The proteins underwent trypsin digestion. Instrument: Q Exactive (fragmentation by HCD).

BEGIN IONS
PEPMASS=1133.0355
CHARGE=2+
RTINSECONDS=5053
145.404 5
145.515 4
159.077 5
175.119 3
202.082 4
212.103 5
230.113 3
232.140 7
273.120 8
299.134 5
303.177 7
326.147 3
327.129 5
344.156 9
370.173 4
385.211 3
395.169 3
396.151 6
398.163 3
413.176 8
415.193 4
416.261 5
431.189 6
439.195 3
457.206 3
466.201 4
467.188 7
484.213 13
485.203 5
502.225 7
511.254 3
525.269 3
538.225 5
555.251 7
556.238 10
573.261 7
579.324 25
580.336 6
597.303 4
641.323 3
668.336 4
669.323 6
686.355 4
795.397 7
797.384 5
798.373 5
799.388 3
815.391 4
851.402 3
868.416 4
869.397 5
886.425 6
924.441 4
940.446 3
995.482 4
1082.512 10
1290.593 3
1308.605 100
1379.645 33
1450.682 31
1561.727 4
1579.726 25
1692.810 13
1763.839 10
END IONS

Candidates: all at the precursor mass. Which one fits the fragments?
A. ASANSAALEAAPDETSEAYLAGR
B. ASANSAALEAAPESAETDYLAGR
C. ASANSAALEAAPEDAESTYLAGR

The answer is B.

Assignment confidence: 99%
Ions assigned: y1 at 175.119 | y2 at 232.140 | y3 at 303.177 | y4 at 416.261 | y5 at 579.324 | y7 at 795.397 | y8 at 924.441 | y9 at 995.482 | y10 at 1082.512 | y12 at 1308.605 | y13 at 1379.645 | y14 at 1450.682 | y15 at 1579.726 | y16 at 1692.810 | y17 at 1763.839 | b2 at 159.077 | b3 at 230.113 | b4 at 344.156 | b5 at 431.189 | b6 at 502.225 | b7 at 573.261 | b9 at 815.391 | b10 at 886.425 | y12-18 at 1290.593 | y15-18 at 1561.727 | b3-18 at 212.103 | b4-18 at 326.147 | b4-17 at 327.129 | b5-18 at 413.176 | b6-18 at 484.213 | b6-17 at 485.203 | b7-18 at 555.251 | b7-17 at 556.238 | b8-18 at 668.336 | b8-17 at 669.323 | b9-18 at 797.384 | b10-18 at 868.416 | b10-17 at 869.397 | b11-17 at 940.446 | int NS at 202.082 | int SAN at 273.120 | int AALE at 385.211